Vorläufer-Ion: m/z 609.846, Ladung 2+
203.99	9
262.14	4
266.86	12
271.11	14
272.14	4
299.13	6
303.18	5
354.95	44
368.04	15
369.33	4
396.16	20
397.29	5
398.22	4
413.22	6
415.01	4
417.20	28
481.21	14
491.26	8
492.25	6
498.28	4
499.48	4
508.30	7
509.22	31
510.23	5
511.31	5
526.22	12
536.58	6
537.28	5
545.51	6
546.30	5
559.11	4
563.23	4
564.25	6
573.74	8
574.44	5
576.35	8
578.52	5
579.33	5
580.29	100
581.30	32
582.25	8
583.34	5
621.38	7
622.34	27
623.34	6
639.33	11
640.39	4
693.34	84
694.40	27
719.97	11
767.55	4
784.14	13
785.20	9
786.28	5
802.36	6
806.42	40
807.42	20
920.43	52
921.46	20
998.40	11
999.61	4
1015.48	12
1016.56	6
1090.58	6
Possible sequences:
1) GAGLNLLYNVGK, very strong
Elemental formula: C55H91N15O16; Calculated mass: 1217.6768 Da; From protein: Aminopeptidase (TCDM_05225, V5BNS5); Protein positions: 239-250; Neutral mass: 1217.677 Da; Stretches of unproven order: G1-A2, G3-L4, G11-K12
Assignments: 203.99 = y2 +GK, 303.18 = y3 +V, 417.20 = y4 +N, 580.29 = y5 +Y, 693.34 = y6 +L, 806.42 = y7 +L, 920.43 = y8 +N, 1090.58 = y10 +GL, 299.13 = b4, 413.22 = b5 +N, 526.22 = b6 +L, 639.33 = b7 +L, 802.36 = b8 +Y, 1015.48 = b10 +NV, 563.23 = y5-NH3, 396.16 = b5-NH3, 508.30 = b6-H2O, 509.22 = b6-NH3, 621.38 = b7-H2O, 622.34 = b7-NH3, 998.40 = b10-NH3, 271.11 = a4, 498.28 = a6, 397.29 = b5-NH3 isotope, 510.23 = b6-NH3 isotope, 581.30 = y5 isotope, 623.34 = b7-NH3 isotope, 640.39 = b7 isotope, 694.40 = y6 isotope, 807.42 = y7 isotope, 921.46 = y8 isotope

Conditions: In terms of species, the sample is from Trypanosoma cruzi Dm28c. Recorded for this sample: strain: Dm28c; treatment: pull-down bait TcSub2. Cleaved with trypsin. The instrument in this experiment was LTQ Orbitrap XL ETD. Fragment m/z values are accurate only to about 0.5.